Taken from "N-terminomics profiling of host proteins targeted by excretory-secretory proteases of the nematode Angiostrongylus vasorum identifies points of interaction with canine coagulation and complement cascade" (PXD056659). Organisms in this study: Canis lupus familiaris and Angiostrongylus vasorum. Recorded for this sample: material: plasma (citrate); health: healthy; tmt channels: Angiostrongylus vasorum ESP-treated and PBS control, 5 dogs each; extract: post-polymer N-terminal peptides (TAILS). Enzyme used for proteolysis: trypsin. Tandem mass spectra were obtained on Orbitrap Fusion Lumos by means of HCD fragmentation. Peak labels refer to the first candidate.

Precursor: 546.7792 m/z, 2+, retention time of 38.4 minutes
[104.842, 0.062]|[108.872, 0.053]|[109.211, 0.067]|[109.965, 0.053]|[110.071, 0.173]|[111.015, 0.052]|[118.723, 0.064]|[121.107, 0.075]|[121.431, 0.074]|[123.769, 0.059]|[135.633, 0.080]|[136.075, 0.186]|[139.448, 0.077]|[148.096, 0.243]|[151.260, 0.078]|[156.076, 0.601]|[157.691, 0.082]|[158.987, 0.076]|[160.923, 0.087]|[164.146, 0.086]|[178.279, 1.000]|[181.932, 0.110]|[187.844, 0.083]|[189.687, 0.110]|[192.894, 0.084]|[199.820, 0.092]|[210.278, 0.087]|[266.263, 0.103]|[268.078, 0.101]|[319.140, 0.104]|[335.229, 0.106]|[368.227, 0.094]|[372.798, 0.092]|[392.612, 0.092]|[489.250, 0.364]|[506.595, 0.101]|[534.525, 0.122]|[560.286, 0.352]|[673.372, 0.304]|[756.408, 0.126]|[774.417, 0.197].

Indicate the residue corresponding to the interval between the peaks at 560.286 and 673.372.
For a gap of 113.086, the match is leucine or isoleucine (L/I), with residue mass 113.084.

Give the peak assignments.
immonium H 110.071; immonium Y 136.075; y(1) 156.076; y(2) 319.140; b(3) 489.250; b(4) 560.286; b(5) 673.372; b(6)-H2O 756.408; b(6) 774.417

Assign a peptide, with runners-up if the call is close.
(tmt)-SGDAITYH 99%

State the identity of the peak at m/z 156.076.
The identity of the m/z 156.076 peak is y(1): the last residue (H), charge 1+.

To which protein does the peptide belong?
Complement factor H (CFH, A0A8C0S2A6, Canis lupus), residues 286 to 293.